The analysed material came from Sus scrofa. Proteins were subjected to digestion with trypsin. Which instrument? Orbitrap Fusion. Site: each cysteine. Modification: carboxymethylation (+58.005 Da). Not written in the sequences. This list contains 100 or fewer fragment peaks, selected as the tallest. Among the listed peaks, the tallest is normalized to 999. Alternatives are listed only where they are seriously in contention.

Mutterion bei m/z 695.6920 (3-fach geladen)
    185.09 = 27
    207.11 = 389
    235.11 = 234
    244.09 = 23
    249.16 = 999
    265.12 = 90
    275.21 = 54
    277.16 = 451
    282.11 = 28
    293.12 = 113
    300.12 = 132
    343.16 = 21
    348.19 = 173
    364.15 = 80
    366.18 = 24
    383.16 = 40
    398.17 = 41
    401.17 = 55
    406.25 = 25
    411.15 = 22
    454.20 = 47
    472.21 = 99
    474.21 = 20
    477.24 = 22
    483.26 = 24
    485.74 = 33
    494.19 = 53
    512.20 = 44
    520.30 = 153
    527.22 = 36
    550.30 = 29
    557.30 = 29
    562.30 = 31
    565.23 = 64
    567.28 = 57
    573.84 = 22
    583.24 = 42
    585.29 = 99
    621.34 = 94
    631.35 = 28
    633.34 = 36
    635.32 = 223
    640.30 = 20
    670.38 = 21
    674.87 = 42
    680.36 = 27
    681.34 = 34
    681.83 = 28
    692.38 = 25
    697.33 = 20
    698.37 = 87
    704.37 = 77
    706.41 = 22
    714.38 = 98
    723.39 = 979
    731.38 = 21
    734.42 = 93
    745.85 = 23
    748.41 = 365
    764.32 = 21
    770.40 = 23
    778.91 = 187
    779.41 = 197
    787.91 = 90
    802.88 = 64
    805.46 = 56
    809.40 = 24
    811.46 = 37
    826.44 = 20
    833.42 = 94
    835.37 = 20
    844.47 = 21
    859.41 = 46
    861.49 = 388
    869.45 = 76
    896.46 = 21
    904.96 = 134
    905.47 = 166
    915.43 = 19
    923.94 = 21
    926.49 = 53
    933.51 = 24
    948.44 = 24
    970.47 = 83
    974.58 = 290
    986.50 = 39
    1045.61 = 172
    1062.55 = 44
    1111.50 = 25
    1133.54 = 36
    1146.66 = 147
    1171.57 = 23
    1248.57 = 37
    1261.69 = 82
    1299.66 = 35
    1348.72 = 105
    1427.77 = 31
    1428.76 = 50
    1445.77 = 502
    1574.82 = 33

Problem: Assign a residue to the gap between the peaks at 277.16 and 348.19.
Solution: The residue mass of alanine (A) is 71.04, which matches the gap of 71.03.

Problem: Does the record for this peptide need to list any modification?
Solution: No, there is none to report.

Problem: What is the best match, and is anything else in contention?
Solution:
* LYAYEPSDTALLLDNMKK, probability 0.99

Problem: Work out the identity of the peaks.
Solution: 185.09 internal-PS | 207.11 internal-YA-CO | 235.11 internal-YA | 249.16 a2 | 265.12 internal-YE-CO | 275.21 y2 | 277.16 b2 | 282.11 internal-PSD-H2O | 293.12 internal-YE | 300.12 internal-PSD | 343.16 internal-LDN | 348.19 b3 | 364.15 internal-AYE | 398.17 internal-YAY | 401.17 internal-PSDT | 406.25 y3 | 472.21 internal-PSDTA | 474.21 internal-LDNM | 520.30 y4 | 527.22 internal-YAYE | 573.84 y10++ | 585.29 internal-PSDTAL | 631.35 y11++ | 635.32 y5 | 640.30 b5 | 674.87 y12++ | 714.38 y13-H2O++ | 723.39 y13++ | 731.38 y6-NH3 | 748.41 y6 | 778.91 y14-H2O++ | 779.41 y14-H2O++ 13C | 787.91 y14++ | 844.47 y7-NH3 | 861.49 y7 | 869.45 y15++ | 896.46 y16-NH3++ | 904.96 y16++ | 905.47 y16++ 13C | 974.58 y8 | 986.50 y17++ | 1045.61 y9 | 1111.50 b10 | 1146.66 y10 | 1261.69 y11 | 1348.72 y12 | 1427.77 y13-H2O | 1428.76 y13-NH3 | 1445.77 y13 | 1574.82 y14

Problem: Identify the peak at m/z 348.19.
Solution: The peak at m/z 348.19 is assigned to b3, which represents the first 3 residues (LYA), charge 1+.